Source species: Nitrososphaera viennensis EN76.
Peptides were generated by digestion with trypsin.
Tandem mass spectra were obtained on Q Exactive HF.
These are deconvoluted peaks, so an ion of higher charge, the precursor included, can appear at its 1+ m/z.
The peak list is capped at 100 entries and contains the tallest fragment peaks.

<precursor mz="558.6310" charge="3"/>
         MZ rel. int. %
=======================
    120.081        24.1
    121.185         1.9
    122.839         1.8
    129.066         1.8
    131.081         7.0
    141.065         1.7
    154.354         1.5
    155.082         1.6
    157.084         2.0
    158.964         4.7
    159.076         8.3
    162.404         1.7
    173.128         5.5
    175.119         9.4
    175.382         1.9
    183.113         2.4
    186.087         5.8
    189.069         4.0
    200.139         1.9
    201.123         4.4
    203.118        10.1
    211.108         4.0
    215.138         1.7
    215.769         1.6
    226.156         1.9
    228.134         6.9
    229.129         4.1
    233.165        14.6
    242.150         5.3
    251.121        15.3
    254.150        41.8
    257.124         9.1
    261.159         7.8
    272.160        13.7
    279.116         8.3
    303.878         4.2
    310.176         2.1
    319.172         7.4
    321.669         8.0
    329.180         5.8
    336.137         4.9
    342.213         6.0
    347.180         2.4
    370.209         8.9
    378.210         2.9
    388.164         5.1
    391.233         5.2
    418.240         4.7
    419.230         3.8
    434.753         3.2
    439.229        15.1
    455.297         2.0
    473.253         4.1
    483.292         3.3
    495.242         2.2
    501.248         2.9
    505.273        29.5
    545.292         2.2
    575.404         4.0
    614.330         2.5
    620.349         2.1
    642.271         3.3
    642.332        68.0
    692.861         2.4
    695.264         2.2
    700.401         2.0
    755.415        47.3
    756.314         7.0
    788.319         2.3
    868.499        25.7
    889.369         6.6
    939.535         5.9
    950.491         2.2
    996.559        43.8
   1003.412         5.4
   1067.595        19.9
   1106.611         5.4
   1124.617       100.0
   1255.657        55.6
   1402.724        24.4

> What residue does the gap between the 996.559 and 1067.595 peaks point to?
Taking the difference yields 71.036, in agreement with alanine (A), residue mass 71.037.

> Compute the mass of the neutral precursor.
1672.871 Da, found by subtracting 1.00728 from the m/z and multiplying the difference by 3.

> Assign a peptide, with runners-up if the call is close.
ASLFMGAGALLHSVGSR
How sure: 0.99
Lower-ranked matches: -

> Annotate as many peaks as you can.
immonium F = 120.081, internal GA = 129.066, a2 = 131.081, b2-H2O = 141.065, b2 = 159.076, internal SL-CO = 173.128, y1 = 175.119, internal SL-H2O = 183.113, internal GAG = 186.087, internal MG = 189.069, internal SL = 201.123, internal LF-CO = 233.165, internal GAL = 242.150, internal FM-CO = 251.121, b3-H2O = 254.150, internal GAGA = 257.124, internal LF = 261.159, b3 = 272.160, internal FM = 279.116, y3 = 319.172, y6++ = 321.669, internal FMG = 336.137, y7++ = 378.210, a4 = 391.233, y4 = 418.240, b4 = 419.230, y8++ = 434.753, y5 = 505.273, y6 = 642.332, y14-H2O++ = 692.861, y7 = 755.415, y8 = 868.499, y9 = 939.535, y10 = 996.559, y11 = 1067.595, y12-H2O = 1106.611, y12 = 1124.617, y13 = 1255.657, y14 = 1402.724

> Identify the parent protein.
NADH-quinone oxidoreductase subunit L (nuoL, A0A060HJE3), residues 387 to 403.

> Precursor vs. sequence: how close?
From the calculated m/z, 558.6312, an error of -0.4 ppm follows.

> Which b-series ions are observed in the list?
b2, b3 and b4.